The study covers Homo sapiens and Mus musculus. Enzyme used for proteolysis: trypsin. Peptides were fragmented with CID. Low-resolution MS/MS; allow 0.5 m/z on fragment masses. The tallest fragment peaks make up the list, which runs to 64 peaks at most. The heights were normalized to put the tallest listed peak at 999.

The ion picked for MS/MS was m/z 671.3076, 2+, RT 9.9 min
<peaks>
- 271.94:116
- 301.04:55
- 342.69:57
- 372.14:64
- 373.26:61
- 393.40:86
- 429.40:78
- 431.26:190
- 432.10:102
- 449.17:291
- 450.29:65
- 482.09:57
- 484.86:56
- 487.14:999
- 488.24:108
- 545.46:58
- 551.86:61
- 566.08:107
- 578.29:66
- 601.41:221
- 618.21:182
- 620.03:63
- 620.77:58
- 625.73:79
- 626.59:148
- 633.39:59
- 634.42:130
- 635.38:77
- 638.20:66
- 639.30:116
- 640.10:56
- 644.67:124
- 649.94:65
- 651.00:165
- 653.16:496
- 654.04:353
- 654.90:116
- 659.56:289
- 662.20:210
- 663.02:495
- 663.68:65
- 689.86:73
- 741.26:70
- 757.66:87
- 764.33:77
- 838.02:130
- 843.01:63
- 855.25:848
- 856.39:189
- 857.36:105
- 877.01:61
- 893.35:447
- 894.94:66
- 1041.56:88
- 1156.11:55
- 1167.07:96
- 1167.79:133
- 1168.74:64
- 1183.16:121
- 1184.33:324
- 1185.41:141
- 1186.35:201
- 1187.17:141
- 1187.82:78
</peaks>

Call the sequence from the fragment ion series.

The precursor ion (m/z 671.3076, charge 2+) has a neutral mass of 1340.601 Da.

y ions: C-terminus first, starting mass water plus a proton (19.018):
y? 449.17: +430.15 = a gap, not read here
y? 578.29: +129.12 = E
y? 741.26: +162.97 = Y
y? 855.25: +113.99 = N
y? 1041.56: +186.31 = a gap that fits W, or A + D, or E + G, or S + V (order open)
Step from the final y ion to the whole peptide (MH+): 300.05 = A with the terminal +229.16

b series, N-terminal residue first, counted from a proton (1.007):
b1 301.04: +300.03 = A with the terminal +229.16
b2 372.14: +71.10 = A
b3 487.14: +115.00 = D
b4 601.41: +114.27 = N
b5 764.33: +162.92 = Y
b6 893.35: +129.02 = E
Beyond the last b ion, up to the whole peptide (MH+, less water): 430.25 = a gap, not read here

Combined: [TMT6plex]-AADNYE[gap 430.15]. These steps give only the mass of each gap.

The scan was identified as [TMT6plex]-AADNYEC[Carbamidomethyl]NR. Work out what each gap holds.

Gap 430.15 -> C[Carbamidomethyl]NR (430.175)
The whole peptide comes to 1340.598 Da, against 1340.601 measured.

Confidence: 0.99
Fragment ions: b1 at 301.04 | b2 at 372.14 | y3-18 at 431.26 | y3 at 449.17 | y3+i at 450.29 | b3 at 487.14 | b3+i at 488.24 | y4 at 578.29 | b4 at 601.41 | precursor-18^2 at 662.20 | y5 at 741.26 | b5 at 764.33 | y6 at 855.25 | y6+i at 856.39 | b6 at 893.35 | y8 at 1041.56